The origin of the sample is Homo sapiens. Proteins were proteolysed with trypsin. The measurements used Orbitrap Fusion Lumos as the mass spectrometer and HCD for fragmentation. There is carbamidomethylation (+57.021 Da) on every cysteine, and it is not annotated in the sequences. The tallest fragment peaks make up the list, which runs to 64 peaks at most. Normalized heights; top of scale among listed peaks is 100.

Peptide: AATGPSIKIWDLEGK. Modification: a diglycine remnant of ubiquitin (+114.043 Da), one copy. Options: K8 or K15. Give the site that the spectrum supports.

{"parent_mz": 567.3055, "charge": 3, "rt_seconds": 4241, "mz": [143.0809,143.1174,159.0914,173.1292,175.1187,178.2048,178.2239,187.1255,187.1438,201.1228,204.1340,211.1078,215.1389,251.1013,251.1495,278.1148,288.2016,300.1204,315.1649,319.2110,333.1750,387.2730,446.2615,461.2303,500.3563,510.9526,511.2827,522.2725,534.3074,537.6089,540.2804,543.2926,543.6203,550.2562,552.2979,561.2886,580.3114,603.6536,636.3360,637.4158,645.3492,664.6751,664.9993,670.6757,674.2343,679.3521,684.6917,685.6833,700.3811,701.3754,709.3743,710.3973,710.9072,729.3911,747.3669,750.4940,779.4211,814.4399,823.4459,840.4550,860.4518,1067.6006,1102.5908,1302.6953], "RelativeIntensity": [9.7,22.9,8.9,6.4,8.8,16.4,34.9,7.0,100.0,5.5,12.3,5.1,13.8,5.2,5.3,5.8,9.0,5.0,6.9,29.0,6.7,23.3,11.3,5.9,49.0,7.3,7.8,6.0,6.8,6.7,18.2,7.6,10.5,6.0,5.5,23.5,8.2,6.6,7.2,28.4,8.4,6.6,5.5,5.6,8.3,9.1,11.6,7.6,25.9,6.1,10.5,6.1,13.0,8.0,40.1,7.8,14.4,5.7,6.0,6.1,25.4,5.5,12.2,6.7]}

Placement on K8 fits y5 at 561.2886, y6 at 747.3669 and y7 at 860.4518; placement on K15 does not. The residue carrying it is K8: AATGPSIK[+114.0429]IWDLEGK.

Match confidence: 0.99
Assigned peaks:
747.3669 → y6
700.3811 → y11^2
860.4518 → y7
561.2886 → y5
779.4211 → y13^2
204.1340 → y2
1102.5908 → y8
446.2615 → y4
143.0809 → b2
159.0914 → imm W
580.3114 → b7-H2O
543.2926 → y8-NH3^2
315.1649 → y3-H2O
1302.6953 → y10
333.1750 → y3
840.4550 → b8